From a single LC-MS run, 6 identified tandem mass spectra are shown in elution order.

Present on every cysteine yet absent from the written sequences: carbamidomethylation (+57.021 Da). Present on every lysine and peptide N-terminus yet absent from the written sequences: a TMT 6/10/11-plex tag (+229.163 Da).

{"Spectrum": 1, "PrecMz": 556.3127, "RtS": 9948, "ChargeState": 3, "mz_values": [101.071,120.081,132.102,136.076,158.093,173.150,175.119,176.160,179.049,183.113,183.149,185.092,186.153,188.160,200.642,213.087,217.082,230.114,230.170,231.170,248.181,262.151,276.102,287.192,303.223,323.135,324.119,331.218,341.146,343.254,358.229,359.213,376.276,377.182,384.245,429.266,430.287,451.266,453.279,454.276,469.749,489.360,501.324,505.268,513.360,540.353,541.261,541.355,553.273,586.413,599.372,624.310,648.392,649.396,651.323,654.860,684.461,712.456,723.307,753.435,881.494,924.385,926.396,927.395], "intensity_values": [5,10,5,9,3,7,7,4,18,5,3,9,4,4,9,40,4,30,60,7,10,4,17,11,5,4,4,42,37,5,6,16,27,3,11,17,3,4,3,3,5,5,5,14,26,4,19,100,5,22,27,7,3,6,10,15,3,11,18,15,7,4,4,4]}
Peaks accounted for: 175.119: y1 | 262.151: y2 | 553.273: y4 | 624.310: y5 | 377.182: y6++ | 287.192: b1 | 358.229: b2 | 429.266: b3 | 599.372: b5 | 712.456: b6 | 158.093: y1-NH3 | 684.461: a6 | 101.071: imm Q | 136.076: imm Y | 230.170: tag ion
Interpretation: GAAIGLLSEAYQSR isolated at M+2 [fairly high]
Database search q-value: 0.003 | Organism: Emiliania huxleyi

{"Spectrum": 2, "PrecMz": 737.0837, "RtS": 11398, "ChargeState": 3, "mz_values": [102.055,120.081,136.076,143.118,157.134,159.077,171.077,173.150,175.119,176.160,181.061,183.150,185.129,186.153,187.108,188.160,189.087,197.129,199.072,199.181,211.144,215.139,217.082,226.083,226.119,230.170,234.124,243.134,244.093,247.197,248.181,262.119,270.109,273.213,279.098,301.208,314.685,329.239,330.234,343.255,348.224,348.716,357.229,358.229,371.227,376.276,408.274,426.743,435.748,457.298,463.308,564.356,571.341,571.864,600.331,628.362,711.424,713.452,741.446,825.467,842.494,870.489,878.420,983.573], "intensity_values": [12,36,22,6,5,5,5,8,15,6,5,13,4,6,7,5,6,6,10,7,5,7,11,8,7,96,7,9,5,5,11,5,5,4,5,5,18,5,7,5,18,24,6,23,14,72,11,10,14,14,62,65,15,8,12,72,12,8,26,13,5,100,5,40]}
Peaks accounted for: 376.276: y1 | 463.308: y2 | 564.356: y3 | 711.424: y4 | 825.467: y5 | 358.229: b1 | 457.298: b2 | 571.341: b3 | 628.362: b4 | 741.446: b5 | 870.489: b6 | 983.573: b7 | 330.234: a1 | 713.452: a5 | 842.494: a6 | 157.134: int. IA-CO | 159.077: int. AS | 171.077: int. TS-H2O | 185.129: int. IA | 189.087: int. TS | 199.072: int. SE-H2O | 215.139: int. IE-CO | 217.082: int. SE | 226.083: int. EN-H2O | 234.124: int. NF-CO | 243.134: int. IE | 244.093: int. EN | 262.119: int. NF | 102.055: imm E | 120.081: imm F | 230.170: tag ion
Interpretation: QVNGIELIASENFTSK isolated at M+1 [high]
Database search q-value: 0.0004 | Organism: Emiliania huxleyi

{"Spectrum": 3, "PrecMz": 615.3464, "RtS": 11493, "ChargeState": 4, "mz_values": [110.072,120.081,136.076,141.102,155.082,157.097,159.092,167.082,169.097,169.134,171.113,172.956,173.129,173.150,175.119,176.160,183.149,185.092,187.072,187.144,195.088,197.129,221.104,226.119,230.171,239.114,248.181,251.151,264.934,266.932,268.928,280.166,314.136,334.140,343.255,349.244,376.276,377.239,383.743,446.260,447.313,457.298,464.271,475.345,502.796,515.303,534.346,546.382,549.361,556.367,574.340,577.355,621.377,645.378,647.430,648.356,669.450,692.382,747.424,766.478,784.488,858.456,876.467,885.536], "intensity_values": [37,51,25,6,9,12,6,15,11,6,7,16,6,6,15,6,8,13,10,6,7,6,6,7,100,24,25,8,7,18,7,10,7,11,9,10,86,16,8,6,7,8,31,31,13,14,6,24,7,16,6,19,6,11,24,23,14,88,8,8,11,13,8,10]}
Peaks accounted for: 376.276: y1 | 475.345: y2 | 546.382: y3 | 647.430: y4 | 784.488: y5 | 885.536: y6 | 377.239: b1 | 464.271: b2 | 577.355: b3 | 692.382: b4 | 876.467: b6 | 766.478: y5-H2O | 383.743: y5-H2O++ | 502.796: y7-H2O++ | 446.260: b2-H2O | 858.456: b6-H2O | 349.244: a1 | 549.361: a3 | 157.097: int. PS-CO | 167.082: int. PS-H2O | 171.113: int. LG | 185.092: int. PS | 187.072: int. GE | 221.104: int. HT-H2O | 239.114: int. HT | 251.151: int. IH | 334.140: int. GEF | 110.072: imm H | 120.081: imm F | 230.171: tag ion
Interpretation: FSLDPSLGEFIHTHTAVK isolated at M+1 [high]
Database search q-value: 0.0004 | Organism: Emiliania huxleyi

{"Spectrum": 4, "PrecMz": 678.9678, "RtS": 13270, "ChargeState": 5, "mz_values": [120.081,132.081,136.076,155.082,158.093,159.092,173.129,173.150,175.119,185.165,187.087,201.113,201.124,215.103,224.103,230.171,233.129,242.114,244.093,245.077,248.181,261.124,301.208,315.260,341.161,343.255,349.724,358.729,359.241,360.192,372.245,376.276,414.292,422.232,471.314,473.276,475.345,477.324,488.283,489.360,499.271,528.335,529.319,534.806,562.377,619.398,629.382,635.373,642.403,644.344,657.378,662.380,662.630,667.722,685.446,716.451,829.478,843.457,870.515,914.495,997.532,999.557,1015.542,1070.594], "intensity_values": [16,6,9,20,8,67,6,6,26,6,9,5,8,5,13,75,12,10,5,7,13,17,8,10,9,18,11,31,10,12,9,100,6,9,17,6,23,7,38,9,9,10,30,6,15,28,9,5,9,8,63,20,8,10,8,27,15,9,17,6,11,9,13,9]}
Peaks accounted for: 376.276: y1 | 475.345: y2 | 562.377: y3 | 619.398: y4 | 716.451: y5 | 358.729: y5++ | 301.208: b1 | 372.245: b2 | 471.314: b3 | 528.335: b4 | 657.378: b5 | 843.457: b6 | 914.495: b7 | 1015.542: b8 | 349.724: y5-H2O++ | 997.532: b8-H2O | 629.382: a5 | 155.082: int. PG | 173.129: int. TV-CO | 201.124: int. TV | 215.103: int. VD | 224.103: int. PGS-H2O | 233.129: int. PY-CO | 242.114: int. PGS | 244.093: int. DGA | 261.124: int. PY | 360.192: int. PYV | 473.276: int. PYVL | 136.076: imm Y | 159.092: imm W | 230.171: tag ion
Interpretation: AAVGEWATVTDSANSAPYVLVVDGAPGSVK isolated at M+1 [fairly high]
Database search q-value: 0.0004

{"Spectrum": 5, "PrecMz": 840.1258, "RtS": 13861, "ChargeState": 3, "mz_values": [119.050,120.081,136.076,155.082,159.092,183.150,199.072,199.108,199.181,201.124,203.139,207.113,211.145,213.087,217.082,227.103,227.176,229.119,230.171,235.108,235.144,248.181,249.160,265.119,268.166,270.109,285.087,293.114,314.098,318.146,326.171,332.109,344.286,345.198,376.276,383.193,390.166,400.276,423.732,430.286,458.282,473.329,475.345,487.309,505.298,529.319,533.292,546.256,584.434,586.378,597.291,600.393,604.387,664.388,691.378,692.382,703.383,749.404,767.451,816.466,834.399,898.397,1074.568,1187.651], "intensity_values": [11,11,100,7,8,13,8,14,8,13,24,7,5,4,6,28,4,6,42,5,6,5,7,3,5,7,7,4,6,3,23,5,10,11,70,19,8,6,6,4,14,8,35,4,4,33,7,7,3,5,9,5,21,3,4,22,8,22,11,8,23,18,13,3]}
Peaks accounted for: 376.276: y1 | 475.345: y2 | 604.387: y3 | 767.451: y4 | 345.198: b1 | 458.282: b2 | 529.319: b3 | 692.382: b4 | 749.404: b5 | 1074.568: b8 | 1187.651: b9 | 586.378: y3-H2O | 430.286: a2 | 664.388: a4 | 155.082: int. GP | 183.150: int. PL-CO | 199.072: int. TD-H2O | 201.124: int. LD-CO | 207.113: int. AY-CO | 211.145: int. PL | 217.082: int. TD | 229.119: int. LD | 235.108: int. AY | 265.119: int. YE-CO | 268.166: int. GPL | 293.114: int. YE | 318.146: int. YGP | 326.171: int. PLD | 383.193: int. GPLD | 136.076: imm Y | 230.171: tag ion
Interpretation: DLAYGPLDLYATDLYEVK isolated at M+1 [high]
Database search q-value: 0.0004

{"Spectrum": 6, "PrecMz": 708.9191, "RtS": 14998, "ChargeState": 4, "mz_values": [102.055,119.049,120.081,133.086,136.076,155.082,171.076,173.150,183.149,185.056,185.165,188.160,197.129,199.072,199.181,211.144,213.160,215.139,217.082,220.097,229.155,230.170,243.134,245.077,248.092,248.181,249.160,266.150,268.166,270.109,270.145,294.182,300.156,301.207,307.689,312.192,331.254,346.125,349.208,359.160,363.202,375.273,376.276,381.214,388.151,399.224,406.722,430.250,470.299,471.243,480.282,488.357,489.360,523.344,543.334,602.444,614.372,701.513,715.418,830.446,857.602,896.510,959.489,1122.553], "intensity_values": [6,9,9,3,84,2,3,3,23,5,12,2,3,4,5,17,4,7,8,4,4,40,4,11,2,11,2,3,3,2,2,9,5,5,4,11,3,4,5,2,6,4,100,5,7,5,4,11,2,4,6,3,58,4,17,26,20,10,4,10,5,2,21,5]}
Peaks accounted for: 376.276: y1 | 489.360: y2 | 602.444: y3 | 701.513: y4 | 857.602: y6 | 301.207: b1 | 430.250: b2 | 543.334: b3 | 614.372: b4 | 715.418: b5 | 830.446: b6 | 959.489: b7 | 1122.553: b8 | 183.149: int. LP-CO | 185.165: int. VL-CO | 197.129: int. LT-H2O | 199.072: int. TD-H2O | 211.144: int. LP | 213.160: int. VL | 215.139: int. LT | 217.082: int. TD | 243.134: int. EL | 245.077: int. DE | 294.182: int. PLT-H2O | 300.156: int. LEG | 312.192: int. PLT | 346.125: int. TDE | 399.224: int. PLTS | 102.055: imm E | 136.076: imm Y | 230.170: tag ion
Interpretation: AELATDEYLPLTSVLEGVVILK isolated at M+1 [high]
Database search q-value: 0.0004

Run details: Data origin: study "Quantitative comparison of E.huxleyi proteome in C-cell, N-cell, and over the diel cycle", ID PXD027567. The sample was taken from Emiliania huxleyi. The proteins underwent trypsin digestion. The peptide ions were fragmented by HCD; the mass spectrometer was Q Exactive HF.